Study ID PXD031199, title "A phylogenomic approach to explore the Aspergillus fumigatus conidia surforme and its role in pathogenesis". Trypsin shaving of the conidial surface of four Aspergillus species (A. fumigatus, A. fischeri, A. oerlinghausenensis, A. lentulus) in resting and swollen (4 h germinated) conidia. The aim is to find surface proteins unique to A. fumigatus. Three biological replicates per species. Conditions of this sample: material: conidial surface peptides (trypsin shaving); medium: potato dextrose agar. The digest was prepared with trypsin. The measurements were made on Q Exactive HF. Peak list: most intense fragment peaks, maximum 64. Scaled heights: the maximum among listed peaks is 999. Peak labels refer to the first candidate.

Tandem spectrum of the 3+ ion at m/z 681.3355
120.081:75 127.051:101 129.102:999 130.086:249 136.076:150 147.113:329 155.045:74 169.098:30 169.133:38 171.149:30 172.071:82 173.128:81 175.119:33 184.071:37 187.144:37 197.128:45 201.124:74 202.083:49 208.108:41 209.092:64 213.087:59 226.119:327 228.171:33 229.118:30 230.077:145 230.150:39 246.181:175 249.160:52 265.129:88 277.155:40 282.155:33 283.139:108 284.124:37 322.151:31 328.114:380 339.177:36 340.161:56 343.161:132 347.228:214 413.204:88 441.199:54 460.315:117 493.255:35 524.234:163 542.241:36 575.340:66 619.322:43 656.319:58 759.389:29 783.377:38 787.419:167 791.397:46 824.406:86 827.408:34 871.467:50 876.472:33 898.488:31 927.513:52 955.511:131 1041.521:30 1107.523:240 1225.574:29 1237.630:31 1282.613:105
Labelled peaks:
175.119 y1
493.255 y4
656.319 y5
824.406 y7
1107.523 y10
230.077 b2
343.161 b3
202.083 a2
120.081 imm(F)
136.076 imm(Y)
Match: NDLYLSTKPGEPAYFGNR (0.80)
Precursor neutral mass: 2040.985 Da